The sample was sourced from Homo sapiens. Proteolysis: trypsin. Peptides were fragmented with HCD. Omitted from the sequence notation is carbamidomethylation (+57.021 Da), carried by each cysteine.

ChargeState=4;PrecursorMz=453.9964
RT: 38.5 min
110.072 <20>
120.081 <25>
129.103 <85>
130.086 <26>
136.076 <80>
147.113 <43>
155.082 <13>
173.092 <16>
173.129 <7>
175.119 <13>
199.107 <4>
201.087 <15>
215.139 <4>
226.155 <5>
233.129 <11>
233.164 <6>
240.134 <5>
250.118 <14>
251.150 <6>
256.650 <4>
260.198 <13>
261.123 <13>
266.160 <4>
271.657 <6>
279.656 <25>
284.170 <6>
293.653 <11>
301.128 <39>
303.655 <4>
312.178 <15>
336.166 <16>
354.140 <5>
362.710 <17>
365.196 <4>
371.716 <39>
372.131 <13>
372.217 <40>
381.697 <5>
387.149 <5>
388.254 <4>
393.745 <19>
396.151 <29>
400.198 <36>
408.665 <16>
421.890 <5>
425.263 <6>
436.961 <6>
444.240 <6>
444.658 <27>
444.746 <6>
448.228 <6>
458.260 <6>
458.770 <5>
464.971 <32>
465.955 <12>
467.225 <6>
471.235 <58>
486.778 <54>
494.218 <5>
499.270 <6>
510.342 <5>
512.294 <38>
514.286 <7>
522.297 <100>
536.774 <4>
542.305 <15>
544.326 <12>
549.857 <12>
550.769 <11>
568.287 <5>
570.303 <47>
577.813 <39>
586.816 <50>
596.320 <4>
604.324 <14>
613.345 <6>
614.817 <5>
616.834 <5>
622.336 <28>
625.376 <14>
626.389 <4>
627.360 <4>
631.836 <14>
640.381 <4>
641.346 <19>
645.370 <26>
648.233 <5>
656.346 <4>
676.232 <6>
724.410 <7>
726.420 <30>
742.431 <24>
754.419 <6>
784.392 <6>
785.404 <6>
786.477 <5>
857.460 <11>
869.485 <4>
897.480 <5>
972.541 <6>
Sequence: YHVAVAEAGELREQLK
Assignment confidence: 99%
Modifications: none; Calculated monoisotopic mass: 1811.9530 Da; Mass error: +1.9 ppm; Explained intensity: 51%; Protein: Protein bicaudal D homolog 2 (BICD2, Q8TD16); Organism: Homo sapiens; Order taken from the database: Y1-H2, L11-E13
Fragment annotation: 110.072: imm(H), 129.103: y_1-H2O, 130.086: y_1-NH3, 136.076: imm(Y), 147.113: y_1, 173.092: internal-AE-CO, 201.087: internal-AE, 260.198: y_2, 301.128: b_2, 387.149: internal-EAGE, 388.254: y_3, 393.745: y_6++, 400.198: b_3, 458.260: y_7++, 471.235: b_4, 486.778: y_8++, 522.297: y_9++, 542.305: a_5, 570.303: b_5, 577.813: y_10-H2O++, 586.816: y_10++, 613.345: a_6, 622.336: y_11++, 641.346: b_6, 786.477: y_6, 972.541: y_8